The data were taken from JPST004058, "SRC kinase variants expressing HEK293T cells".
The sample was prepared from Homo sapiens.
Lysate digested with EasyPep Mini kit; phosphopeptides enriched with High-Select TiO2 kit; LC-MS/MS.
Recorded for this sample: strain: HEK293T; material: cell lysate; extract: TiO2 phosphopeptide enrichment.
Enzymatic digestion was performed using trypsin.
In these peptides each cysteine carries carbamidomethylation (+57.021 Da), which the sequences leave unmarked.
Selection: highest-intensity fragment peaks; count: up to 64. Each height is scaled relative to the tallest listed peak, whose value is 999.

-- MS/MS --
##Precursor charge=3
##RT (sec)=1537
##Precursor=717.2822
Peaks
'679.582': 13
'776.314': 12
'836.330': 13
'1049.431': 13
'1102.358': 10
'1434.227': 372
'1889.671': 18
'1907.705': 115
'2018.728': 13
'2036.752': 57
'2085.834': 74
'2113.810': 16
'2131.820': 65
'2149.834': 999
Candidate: LEYNY(+79.97)NSHNVY(+79.97)IM(+15.99)ADK [low]; or LEY(+79.97)NYNSHNVY(+79.97)IM(+15.99)ADK [low]; or LEYNYNS(+79.97)HNVY(+79.97)IM(+15.99)ADK [very low]
The peaks do not settle the modification site.
Source protein: Green fluorescent protein (GFP, P42212); Protein's organism: Aequorea victoria; Observed mass: 2148.825 Da
What each peak is for the first candidate: 836.330 [y6], 1049.431 [y8], 1889.671 [y14-H2O], 1907.705 [y14], 2018.728 [y15-H2O], 2036.752 [y15], 2149.834 [prec]